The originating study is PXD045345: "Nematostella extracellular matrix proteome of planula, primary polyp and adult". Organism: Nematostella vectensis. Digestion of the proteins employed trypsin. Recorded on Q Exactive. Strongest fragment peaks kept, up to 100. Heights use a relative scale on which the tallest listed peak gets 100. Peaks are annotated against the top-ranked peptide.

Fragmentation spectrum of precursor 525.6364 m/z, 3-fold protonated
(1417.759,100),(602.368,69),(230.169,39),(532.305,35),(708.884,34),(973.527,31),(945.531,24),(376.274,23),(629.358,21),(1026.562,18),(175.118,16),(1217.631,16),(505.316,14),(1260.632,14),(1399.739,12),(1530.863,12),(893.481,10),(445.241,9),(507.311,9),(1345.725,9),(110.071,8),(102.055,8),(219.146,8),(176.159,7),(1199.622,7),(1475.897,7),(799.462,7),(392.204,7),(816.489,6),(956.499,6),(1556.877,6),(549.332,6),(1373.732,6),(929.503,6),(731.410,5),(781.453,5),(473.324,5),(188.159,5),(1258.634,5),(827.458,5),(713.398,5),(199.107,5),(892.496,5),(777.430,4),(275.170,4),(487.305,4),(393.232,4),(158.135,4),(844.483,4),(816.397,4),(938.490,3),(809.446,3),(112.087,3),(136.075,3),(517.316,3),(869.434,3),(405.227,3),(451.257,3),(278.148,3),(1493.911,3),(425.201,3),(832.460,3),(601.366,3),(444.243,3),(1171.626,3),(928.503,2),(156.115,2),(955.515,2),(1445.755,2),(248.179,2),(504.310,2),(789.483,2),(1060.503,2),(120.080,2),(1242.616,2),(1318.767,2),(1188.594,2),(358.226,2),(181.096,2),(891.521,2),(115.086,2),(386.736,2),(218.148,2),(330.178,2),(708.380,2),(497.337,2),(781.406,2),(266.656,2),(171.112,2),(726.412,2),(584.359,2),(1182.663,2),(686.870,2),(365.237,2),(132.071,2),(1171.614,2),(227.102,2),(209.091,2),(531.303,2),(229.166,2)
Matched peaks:
376.274 → y1
505.316 → y2
602.368 → y3
731.410 → y4
832.460 → y5
929.503 → y6
1026.562 → y7
1182.663 → y8
393.232 → b1
549.332 → b2
275.170 → b2++
844.483 → b5
973.527 → b6
1199.622 → b8
487.305 → y2-H2O
584.359 → y3-H2O
713.398 → y4-H2O
532.305 → b2-NH3
266.656 → b2-NH3++
629.358 → b3-NH3
726.412 → b4-NH3
827.458 → b5-NH3
955.515 → b6-H2O
956.499 → b6-NH3
365.237 → a1
816.489 → a5
945.531 → a6
1171.626 → a8
425.201 → int PPTE
102.055 → immonium E
112.087 → immonium R-NH3
136.075 → immonium Y
230.169 → tag ion
Likeliest peptide: [TMT6plex]-YRPPTEPEK[TMT6plex], very strong
Elemental formula: C66[13C]8H117N15[15N]2O20 | Calculated monoisotopic mass: 1573.8870 Da | Protein: EGF-like domain-containing protein (NEMVEDRAFT_v1g216821, A7SSL3) | Species: Nematostella vectensis | Neutral mass: 1573.887 Da | Residues the ladder does not order: none